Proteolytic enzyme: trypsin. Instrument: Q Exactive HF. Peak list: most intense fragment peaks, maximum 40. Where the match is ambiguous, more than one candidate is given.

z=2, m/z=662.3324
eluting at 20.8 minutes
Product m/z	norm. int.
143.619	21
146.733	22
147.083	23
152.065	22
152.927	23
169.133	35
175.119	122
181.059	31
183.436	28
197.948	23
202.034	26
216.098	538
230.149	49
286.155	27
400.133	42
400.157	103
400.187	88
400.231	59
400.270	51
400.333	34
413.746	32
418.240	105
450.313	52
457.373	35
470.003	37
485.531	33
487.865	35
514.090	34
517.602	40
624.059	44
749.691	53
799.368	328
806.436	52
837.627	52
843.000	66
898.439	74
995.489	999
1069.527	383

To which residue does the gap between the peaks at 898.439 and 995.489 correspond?
Gap of 97.050 observed, consistent with residue mass 97.053 for proline (P).

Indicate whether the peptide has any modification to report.
No.

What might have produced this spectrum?
TNLPVHEDKDR
Confidence: 0.98

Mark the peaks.
y1 175.119
y3 418.240
y6 799.368
y6^2 400.187
y7 898.439
y8 995.489
b2 216.098
y3-H2O 400.231

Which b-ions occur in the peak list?
b2.